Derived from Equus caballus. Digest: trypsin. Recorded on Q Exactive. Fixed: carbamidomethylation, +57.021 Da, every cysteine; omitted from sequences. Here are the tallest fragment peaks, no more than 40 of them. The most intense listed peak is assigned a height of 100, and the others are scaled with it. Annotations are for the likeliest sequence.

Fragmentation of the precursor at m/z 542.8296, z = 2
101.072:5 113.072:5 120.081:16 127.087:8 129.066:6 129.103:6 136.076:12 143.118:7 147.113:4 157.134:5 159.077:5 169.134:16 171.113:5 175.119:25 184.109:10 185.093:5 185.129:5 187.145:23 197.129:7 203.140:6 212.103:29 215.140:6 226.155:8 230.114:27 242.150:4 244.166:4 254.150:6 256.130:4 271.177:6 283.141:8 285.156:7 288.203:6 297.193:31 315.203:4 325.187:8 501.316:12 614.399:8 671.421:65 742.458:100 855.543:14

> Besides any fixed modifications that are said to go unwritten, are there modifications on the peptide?
Negative.

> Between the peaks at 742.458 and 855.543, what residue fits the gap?
The observed gap, 113.085, agrees with the residue mass of leucine or isoleucine (L/I), 113.084.

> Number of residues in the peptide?
It has 11 residues.

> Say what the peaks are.
LA-CO internal	157.134
AS internal	159.077
y1	175.119
SP internal	185.093
LA internal	185.129
b3-H2O	212.103
b3	230.114
ASP internal	256.130
y2-NH3	271.177
y2	288.203
PAK internal	297.193
b4-H2O	325.187
y6	671.421
y7	742.458
y8	855.543

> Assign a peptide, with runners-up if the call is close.
  AASLASPAKLR - 99%